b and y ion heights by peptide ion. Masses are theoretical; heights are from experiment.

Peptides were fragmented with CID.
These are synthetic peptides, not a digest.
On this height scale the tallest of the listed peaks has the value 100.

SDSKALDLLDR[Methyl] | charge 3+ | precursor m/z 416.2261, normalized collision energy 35
189.1346: 25 "y1"
203.0663: 14 "b2"
209.1264: 7 "y3++"
245.1188: 1 "b5++"
265.6685: 16 "y4++"
290.0983: 2 "b3"
301.6609: 3 "b6++"
304.1616: 41 "y2"
323.1819: 9 "y5++"
359.1743: 29 "b7++"
379.7240: 6 "y6++"
417.2456: 3 "y3"
472.2584: 14 "b9++"
479.2900: 4 "y8++"
489.2303: 2 "b5"
522.8060: 100 "y9++"
529.7719: 2 "b10++"
530.3297: 14 "y4"
580.3195: 18 "y10++"
602.3144: 7 "b6"
645.3566: 5 "y5"
717.3414: 26 "b7"
830.4254: 12 "b8"

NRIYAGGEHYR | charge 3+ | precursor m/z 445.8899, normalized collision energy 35
136.0793: 17 "b2++"
175.1190: 14 "y1"
238.1242: 81 "y3++"
271.1513: 14 "b2"
274.1530: 3 "b4++"
302.6455: 7 "y4++"
309.6715: 7 "b5++"
331.1562: 51 "y5++"
338.1823: 92 "y2"
359.6670: 97 "y6++"
366.6930: 7 "b7++"
384.2354: 46 "b3"
395.1855: 37 "y7++"
431.2143: 7 "b8++"
475.2412: 100 "y3"
476.7172: 31 "y8++"
499.7438: 47 "b9++"
533.2593: 14 "y9++"
547.2987: 61 "b4"
581.2755: 8 "b10++"
604.2838: 22 "y4"
618.3358: 56 "b5"
661.3052: 31 "y5"
675.3573: 32 "b6"
718.3267: 61 "y6"
732.3787: 31 "b7"
789.3638: 20 "y7"
861.4213: 42 "b8"

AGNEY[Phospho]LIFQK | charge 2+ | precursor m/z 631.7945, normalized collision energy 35
243.1088: 5 "b3"
275.1714: 11 "y2"
372.1514: 11 "b4"
422.2398: 100 "y3"
510.7437: 3 "y7++"
535.3239: 36 "y4"
567.7652: 53 "y8++"
596.2759: 14 "y9++"
615.1810: 15 "b5"
648.4079: 32 "y5"
728.2651: 21 "b6"
841.3492: 55 "b7"
891.4376: 61 "y6"
988.4176: 24 "b8"
1020.4802: 19 "y7"
1116.4762: 23 "b9"
1134.5231: 2 "y8"

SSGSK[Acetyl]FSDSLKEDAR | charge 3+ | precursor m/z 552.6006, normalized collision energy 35
175.0713: 4 "b2"
246.1561: 25 "y2"
319.1248: 2 "b4"
409.7220: 4 "y7++"
467.2354: 2 "y8++"
489.2303: 14 "b5"
490.2256: 3 "y4"
510.7515: 8 "y9++"
584.2856: 30 "y10++"
618.3206: 3 "y5"
636.2988: 1 "b6"
669.3384: 19 "y11++"
705.8228: 12 "b13++"
712.8544: 8 "y12++"
741.3414: 100 "b14++"
784.8812: 3 "y14++"
838.3577: 1 "b8"

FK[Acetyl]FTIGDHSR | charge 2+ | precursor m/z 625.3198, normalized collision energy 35
262.1510: 4 "y2"
286.1328: 2 "y5++"
318.1812: 37 "b2"
399.2099: 17 "y3"
465.2496: 18 "b3"
466.7329: 6 "y8++"
514.2368: 11 "y4"
551.7856: 7 "y9++"
566.2973: 7 "b4"
571.2583: 48 "y5"
679.3813: 7 "b5"
684.3423: 19 "y6"
736.4028: 1 "b6"
785.3900: 39 "y7"
851.4298: 19 "b7"
932.4584: 100 "y8"
988.4887: 5 "b8"
1075.5208: 3 "b9"
1102.5640: 8 "y9"

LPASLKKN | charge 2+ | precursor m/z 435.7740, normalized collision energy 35
133.0608: 3 "y1"
211.1441: 11 "b2"
261.1557: 4 "y2"
282.1812: 3 "b3"
330.7056: 11 "y6++"
369.2133: 2 "b4"
369.7473: 24 "b7++"
379.2320: 100 "y7++"
389.2507: 4 "y3"
482.2973: 2 "b5"
502.3347: 3 "y4"
589.3668: 12 "y5"
610.3923: 8 "b6"
660.4039: 26 "y6"
738.4872: 11 "b7"
757.4567: 7 "y7"

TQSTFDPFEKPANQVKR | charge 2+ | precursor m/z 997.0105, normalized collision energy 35
530.3409: 2 "y4"
608.8435: 1 "y10++"
644.3839: 5 "y5"
657.3699: 26 "y11++"
680.2886: 14 "b6"
715.4210: 3 "y6"
788.4175: 3 "y13++"
796.3730: 2 "b14++"
812.4737: 50 "y7"
838.9414: 2 "y14++"
882.4574: 12 "y15++"
924.4098: 3 "b8"
940.5687: 24 "y8"
1053.4524: 7 "b9"
1069.6113: 6 "y9"
1181.5474: 2 "b10"
1216.6797: 2 "y10"
1313.7324: 100 "y11"
1428.7594: 6 "y12"
1575.8278: 2 "y13"
1818.9021: 4 "b16"

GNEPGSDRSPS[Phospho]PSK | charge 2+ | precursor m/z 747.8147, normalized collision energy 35
301.1143: 2 "b3"
331.1976: 21 "y3"
498.1960: 7 "y4"
520.7241: 2 "y9++"
549.2348: 100 "y10++"
582.7195: 4 "b11++"
595.2487: 18 "y5"
597.7612: 64 "y11++"
657.2474: 14 "b7"
662.2825: 2 "y12++"
674.7619: 7 "b13++"
682.2808: 8 "y6"
719.3040: 2 "y13++"
813.3486: 11 "b8"
838.3818: 11 "y7"
900.3806: 32 "b9"
997.4333: 6 "b10"
1040.4408: 4 "y9"
1097.4623: 5 "y10"
1164.4318: 5 "b11"
1194.5150: 6 "y11"

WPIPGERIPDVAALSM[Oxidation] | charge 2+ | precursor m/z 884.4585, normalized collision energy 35
253.0853: 4 "y2"
284.1393: 5 "b2"
366.1693: 10 "y3"
397.2234: 47 "b3"
437.2065: 7 "y4"
494.2762: 2 "b4"
508.2436: 5 "y5"
544.7921: 1 "y10++"
551.2977: 2 "b5"
581.3062: 5 "b10++"
607.3120: 10 "y6"
609.3134: 8 "y11++"
630.8404: 2 "b11++"
637.8241: 3 "y12++"
666.3589: 6 "b12++"
680.3402: 6 "b6"
686.3505: 18 "y13++"
701.8775: 31 "b13++"
722.3389: 3 "y7"
742.8925: 13 "y14++"
758.4196: 26 "b14++"
791.4189: 18 "y15++"
801.9355: 34 "b15++"
819.3917: 24 "y8"
836.4413: 8 "b7"
932.4758: 8 "y9"
949.5254: 25 "b8"
1046.5781: 1 "b9"
1088.5769: 7 "y10"
1161.6051: 24 "b10"
1217.6195: 3 "y11"
1260.6736: 19 "b11"
1274.6409: 5 "y12"
1331.7107: 16 "b12"
1371.6937: 100 "y13"
1402.7478: 18 "b13"
1484.7777: 7 "y14"
1515.8318: 21 "b14"
1602.8639: 2 "b15"